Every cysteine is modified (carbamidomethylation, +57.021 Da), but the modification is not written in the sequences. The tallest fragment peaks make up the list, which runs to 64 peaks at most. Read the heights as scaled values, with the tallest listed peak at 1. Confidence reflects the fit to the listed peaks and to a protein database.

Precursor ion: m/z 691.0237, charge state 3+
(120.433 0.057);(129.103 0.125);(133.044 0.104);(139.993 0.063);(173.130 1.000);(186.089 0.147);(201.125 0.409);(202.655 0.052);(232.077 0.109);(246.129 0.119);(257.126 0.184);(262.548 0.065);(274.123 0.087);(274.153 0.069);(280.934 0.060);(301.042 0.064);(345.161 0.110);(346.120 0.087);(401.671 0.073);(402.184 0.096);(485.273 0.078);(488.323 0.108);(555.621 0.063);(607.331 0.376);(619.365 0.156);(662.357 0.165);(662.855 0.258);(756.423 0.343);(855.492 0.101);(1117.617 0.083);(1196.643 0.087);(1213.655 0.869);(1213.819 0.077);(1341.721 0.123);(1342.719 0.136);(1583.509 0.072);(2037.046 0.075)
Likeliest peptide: TVANACLQPFNVHMLSLR (0.90)
Mods: only the fixed ones; Chemical formula: C90H147N27O25S2; Theoretical neutral mass: 2070.0503 Da; Intensity explained: 84%; Measured neutral mass: 2070.049 Da; Order not fixed by the main ion series: T1-V2, A3-L7, P9-F10, L15-R18
Fragment ions: 133.044: imm. C(cam), 173.130: a2, 186.089: AN internal, 201.125: b2, 232.077: AC internal, 246.129: CL-CO internal, 257.126: ANA internal, 274.123: CL internal, 345.161: ACL internal, 346.120: NAC internal, 402.184: CLQ internal, 485.273: y8(2+), 488.323: y4, 607.331: y10(2+), 619.365: y5, 662.357: y11-H2O(2+), 662.855: y11-NH3(2+), 756.423: y6, 855.492: y7, 1196.643: y10-NH3, 1213.655: y10, 1341.721: y11, 1342.719: y11 M+1

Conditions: The proteins underwent trypsin digestion. The measurements used Orbitrap Exploris 480 as the mass spectrometer and HCD for fragmentation.